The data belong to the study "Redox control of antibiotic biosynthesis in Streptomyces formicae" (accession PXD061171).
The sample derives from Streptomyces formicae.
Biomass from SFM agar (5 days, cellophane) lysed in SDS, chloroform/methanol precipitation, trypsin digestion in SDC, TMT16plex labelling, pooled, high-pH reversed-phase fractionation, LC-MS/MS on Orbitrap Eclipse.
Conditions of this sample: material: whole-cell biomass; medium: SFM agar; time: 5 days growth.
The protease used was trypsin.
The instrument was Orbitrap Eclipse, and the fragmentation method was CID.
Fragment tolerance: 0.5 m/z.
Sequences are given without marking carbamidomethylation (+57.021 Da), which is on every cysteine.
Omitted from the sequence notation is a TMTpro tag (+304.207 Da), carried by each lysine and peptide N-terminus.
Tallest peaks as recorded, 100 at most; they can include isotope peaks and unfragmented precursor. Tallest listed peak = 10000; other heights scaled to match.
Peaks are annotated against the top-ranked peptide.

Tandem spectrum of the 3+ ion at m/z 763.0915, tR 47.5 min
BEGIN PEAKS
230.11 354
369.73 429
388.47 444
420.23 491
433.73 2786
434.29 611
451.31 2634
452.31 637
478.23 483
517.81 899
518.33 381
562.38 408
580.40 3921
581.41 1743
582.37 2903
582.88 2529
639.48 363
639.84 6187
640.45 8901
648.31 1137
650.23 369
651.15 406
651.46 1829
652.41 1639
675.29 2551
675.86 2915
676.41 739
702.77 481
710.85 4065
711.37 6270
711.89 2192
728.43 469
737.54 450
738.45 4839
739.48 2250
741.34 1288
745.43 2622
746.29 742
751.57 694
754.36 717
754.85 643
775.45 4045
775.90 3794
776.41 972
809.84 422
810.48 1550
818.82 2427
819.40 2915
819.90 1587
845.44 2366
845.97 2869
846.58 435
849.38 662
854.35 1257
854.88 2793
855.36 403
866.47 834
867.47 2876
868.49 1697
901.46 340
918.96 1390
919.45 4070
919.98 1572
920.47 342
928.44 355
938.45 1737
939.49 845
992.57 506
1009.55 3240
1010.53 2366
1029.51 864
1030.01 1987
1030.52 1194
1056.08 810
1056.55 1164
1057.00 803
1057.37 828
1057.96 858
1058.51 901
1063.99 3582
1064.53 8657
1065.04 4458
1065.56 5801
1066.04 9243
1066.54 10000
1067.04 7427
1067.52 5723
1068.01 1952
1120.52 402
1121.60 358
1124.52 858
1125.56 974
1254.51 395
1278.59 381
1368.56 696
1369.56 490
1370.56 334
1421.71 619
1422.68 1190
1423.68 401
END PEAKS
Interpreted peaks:
m/z 451.31: y1
m/z 580.40: y2
m/z 651.46: y3
m/z 738.45: y4
m/z 867.47: y5
m/z 938.45: y6
m/z 1009.55: y7
m/z 1124.52: y8
m/z 1421.71: y11
m/z 737.54: b1
m/z 866.47: b2
m/z 433.73: b2^2
m/z 517.81: b4^2
m/z 582.37: b5^2
m/z 1278.59: b6
m/z 639.84: b6^2
m/z 675.86: b7^2
m/z 710.85: b8^2
m/z 775.45: b9^2
m/z 819.40: b10^2
m/z 854.88: b11^2
m/z 919.45: b12^2
m/z 562.38: y2-H2O
m/z 992.57: y7-NH3
m/z 845.44: b11-H2O^2
m/z 452.31: y1 M+1
m/z 581.41: y2 M+1
m/z 739.48: y4 M+1
m/z 868.49: y5 M+1
m/z 939.49: y6 M+1
m/z 1010.53: y7 M+1
Putative IDs:
#1 KEPAEDAAESAEK (99%)
Modified residues: only the fixed ones; Monoisotopic mass: 2286.2525 Da; Precursor error: +0.1 ppm; Share of listed intensity explained: 35%; Bond coverage: 11 of 12; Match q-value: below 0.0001; Protein: Phosphatidylglycerol--prolipoprotein diacylglyceryl transferase (lgt, A0A291Q656); Protein positions: 307-319